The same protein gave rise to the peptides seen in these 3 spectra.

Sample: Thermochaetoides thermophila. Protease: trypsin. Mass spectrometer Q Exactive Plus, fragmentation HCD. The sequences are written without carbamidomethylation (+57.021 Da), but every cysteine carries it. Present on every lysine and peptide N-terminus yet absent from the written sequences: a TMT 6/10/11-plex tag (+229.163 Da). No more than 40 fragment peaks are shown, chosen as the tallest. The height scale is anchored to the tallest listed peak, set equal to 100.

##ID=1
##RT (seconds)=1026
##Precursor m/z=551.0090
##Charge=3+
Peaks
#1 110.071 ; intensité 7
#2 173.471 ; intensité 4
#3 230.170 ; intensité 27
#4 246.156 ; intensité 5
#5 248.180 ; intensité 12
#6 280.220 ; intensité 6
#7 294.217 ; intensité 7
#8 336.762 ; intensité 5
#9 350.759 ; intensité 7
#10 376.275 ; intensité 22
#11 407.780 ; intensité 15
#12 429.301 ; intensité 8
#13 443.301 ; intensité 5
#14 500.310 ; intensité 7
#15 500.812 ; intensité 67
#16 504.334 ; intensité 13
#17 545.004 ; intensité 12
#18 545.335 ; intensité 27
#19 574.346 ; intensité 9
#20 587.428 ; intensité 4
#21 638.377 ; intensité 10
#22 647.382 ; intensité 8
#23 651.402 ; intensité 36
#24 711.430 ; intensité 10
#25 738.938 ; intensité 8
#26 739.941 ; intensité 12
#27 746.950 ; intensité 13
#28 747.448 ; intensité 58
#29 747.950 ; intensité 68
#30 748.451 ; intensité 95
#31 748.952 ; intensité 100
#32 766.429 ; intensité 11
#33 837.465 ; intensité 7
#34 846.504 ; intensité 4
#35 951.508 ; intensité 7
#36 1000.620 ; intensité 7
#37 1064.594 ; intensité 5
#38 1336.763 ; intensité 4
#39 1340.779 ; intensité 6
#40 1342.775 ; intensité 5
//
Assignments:
y1 376.28
y2 504.33
y3 651.40
y4 766.43
y5 837.47
y6 951.51
y7 1064.59
b1 587.43
b1^2+ 294.22
b2^2+ 350.76
b3^2+ 407.78
b4^2+ 443.30
b5 1000.62
b5^2+ 500.81
b6^2+ 574.35
b7^2+ 638.38
precursor-H2O^3+ 545.00
precursor-NH3^3+ 545.34
cleaved tag 230.17
Shortlist:
1. KLNADFQK [99%]

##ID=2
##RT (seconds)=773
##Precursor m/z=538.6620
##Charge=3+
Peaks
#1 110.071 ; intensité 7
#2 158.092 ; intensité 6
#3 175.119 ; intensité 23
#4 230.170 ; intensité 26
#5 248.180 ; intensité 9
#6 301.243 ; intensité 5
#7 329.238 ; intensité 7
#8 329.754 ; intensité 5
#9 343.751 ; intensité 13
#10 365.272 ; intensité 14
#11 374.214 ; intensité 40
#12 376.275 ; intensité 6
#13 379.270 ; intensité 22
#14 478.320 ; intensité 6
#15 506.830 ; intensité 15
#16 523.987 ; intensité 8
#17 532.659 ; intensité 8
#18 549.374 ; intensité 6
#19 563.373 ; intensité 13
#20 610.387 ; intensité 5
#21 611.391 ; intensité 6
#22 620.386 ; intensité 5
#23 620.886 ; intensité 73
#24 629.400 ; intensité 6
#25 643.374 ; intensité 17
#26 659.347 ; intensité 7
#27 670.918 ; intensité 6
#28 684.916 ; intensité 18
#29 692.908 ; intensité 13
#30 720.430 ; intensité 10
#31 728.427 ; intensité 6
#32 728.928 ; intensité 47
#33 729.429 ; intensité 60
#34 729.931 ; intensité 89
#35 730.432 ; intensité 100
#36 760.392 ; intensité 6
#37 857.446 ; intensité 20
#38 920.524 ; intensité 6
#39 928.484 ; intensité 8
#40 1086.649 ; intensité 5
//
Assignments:
y1 175.12
y3 374.21
y6 659.35
y7 760.39
y8 857.45
y9 928.48
y10^2+ 643.37
b1 329.24
b2^2+ 343.75
b3^2+ 379.27
b5^2+ 478.32
b6^2+ 506.83
b7^2+ 563.37
b8^2+ 620.89
b9^2+ 684.92
b10^2+ 720.43
y1-NH3 158.09
a1 301.24
precursor-H2O^3+ 532.66
cleaved tag 230.17
Shortlist:
1. VKAPTGLDQAR [99%]

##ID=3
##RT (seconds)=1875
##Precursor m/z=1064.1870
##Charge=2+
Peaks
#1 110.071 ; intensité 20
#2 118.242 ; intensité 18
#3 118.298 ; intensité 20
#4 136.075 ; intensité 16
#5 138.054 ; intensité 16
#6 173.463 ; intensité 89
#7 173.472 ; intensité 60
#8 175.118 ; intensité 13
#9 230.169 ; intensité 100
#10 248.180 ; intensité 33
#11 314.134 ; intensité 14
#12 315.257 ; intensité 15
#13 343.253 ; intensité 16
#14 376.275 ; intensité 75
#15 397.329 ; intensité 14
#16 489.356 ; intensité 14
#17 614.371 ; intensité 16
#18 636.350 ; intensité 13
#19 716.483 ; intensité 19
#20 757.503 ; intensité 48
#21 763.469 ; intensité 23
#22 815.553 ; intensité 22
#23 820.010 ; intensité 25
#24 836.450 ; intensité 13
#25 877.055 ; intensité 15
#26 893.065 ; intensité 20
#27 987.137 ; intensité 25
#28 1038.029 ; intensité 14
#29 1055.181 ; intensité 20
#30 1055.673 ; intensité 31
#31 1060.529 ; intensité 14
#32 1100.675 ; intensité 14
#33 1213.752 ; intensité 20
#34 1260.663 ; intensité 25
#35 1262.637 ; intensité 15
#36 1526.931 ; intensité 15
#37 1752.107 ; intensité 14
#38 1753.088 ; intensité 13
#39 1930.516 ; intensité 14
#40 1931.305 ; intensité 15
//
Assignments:
y1 376.28
y2 489.36
y4 716.48
y5 815.55
y9^2+ 757.50
y12^2+ 893.07
b1 343.25
b4 614.37
b6 1100.68
b7 1213.75
b10^2+ 763.47
b11^2+ 820.01
b12 1752.11
a1 315.26
precursor-H2O^2+ 1055.18
precursor-NH3^2+ 1055.67
cleaved tag 230.17
Shortlist:
1. LVGDKEIVVNLIK [99%]

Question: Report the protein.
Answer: Fatty acid synthase subunit beta (CTHT_0037750, G0S867, Chaetomium thermophilum).